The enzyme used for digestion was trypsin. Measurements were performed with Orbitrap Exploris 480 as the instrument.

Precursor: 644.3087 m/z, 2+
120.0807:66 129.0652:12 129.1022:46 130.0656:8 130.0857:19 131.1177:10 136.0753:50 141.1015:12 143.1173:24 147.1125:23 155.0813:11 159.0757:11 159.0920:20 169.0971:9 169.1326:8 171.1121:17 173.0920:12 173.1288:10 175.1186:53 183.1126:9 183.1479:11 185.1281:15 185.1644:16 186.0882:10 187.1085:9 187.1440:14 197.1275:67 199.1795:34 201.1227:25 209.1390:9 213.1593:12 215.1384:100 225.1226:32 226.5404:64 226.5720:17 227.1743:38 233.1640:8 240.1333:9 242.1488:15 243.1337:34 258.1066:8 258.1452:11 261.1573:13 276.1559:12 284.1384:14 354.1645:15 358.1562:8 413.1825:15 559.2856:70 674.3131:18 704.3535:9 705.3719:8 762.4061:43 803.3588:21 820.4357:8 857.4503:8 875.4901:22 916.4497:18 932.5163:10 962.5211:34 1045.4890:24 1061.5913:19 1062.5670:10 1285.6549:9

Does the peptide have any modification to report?
No, none.

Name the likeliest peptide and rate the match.
  EIELEDPWEK (prob. 99%)

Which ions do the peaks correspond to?
  129.1022 y1-H2O
  130.0857 y1-NH3
  147.1125 y1
  159.0920 imm W
  215.1384 a2
  225.1226 b2-H2O
  243.1337 b2
  258.1452 y2-H2O
  276.1559 y2
  354.1645 b3-H2O
  413.1825 int PWE
  559.2856 y4
  674.3131 y5
  803.3588 y6
  916.4497 y7
  1045.4890 y8

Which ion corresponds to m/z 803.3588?
What appears at m/z 803.3588 is y6, namely the last 6 residues (EDPWEK), charge 1+.

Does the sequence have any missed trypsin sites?
None present.

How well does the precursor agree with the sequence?
Calc. m/z 644.3088, error -0.2 ppm.

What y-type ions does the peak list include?
y1, y2, y4, y5, y6, y7 and y8.